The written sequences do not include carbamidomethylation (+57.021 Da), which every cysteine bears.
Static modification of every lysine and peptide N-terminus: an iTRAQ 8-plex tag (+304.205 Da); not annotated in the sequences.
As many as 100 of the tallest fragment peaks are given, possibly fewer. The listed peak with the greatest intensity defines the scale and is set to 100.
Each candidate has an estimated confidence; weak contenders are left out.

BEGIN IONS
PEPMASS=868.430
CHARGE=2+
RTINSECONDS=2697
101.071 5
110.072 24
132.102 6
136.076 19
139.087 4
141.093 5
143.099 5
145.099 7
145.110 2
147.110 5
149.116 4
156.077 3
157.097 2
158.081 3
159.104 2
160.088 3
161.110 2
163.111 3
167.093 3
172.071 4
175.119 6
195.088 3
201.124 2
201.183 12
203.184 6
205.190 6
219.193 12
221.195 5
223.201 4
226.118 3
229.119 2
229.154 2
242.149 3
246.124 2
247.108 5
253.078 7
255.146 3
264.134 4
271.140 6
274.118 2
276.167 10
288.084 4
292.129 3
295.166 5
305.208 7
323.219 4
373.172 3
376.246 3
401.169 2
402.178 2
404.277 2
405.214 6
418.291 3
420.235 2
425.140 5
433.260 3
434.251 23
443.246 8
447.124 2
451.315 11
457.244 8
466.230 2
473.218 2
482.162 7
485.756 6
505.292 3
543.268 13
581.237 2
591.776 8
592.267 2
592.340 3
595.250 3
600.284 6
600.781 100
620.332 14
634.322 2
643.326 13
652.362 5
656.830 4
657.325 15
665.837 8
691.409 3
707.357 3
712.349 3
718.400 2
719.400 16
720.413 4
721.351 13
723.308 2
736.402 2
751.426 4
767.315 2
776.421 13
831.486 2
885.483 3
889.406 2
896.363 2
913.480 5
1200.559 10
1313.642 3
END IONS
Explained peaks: 132.102 [y1 +L] | 295.166 [y2 +Y] | 434.251 [b1 +E] | 620.332 [b2 +W] | 719.400 [b3 +V] | 776.421 [b4 +G] | 913.480 [b5 +H] | 485.756 [b6++ +G] | 543.268 [b7++ +D] | 1200.559 [b8 +D] | 600.781 [b8++] | 1313.642 [b9 +I] | 657.325 [b9++] | 721.351 [b10++ +Q] | 405.214 [y3-H2O] | 591.776 [b8-H2O++] | 712.349 [b10-H2O++] | 592.340 [a2] | 691.409 [a3] | 885.483 [a5] | 157.097 [internal VG] | 167.093 [internal GH-CO] | 195.088 [internal GH] | 201.124 [internal DI-CO] | 229.119 [internal DI] | 242.149 [internal IQ] | 264.134 [internal QY-CO] | 288.084 [internal GDD] | 292.129 [internal QY] | 425.140 [internal HGDD] | 101.071 [Q immonium] | 110.072 [H immonium] | 136.076 [Y immonium]
Rank 1: EWVGHGDDIQYL
Reliability: almost certain, 99%
Other contenders: none found
Chemical formula: C72[13C]7H114N19[15N]O24; Calculated monoisotopic mass: 1734.8520 Da; Intensity explained: 55%; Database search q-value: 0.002; Source protein: JHE-like carboxylesterase 1 (C7M84_007118, A0A3R7QQ39); Observed mass: 1734.845 Da

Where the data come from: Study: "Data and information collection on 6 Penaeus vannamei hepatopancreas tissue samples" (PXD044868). The sample under study is from Penaeus vannamei. The sample: material: hepatopancreas; treatment: white spot syndrome virus infection; time: 12 h post infection. enzyme=trypsin. The peptides were measured on Q Exactive HF.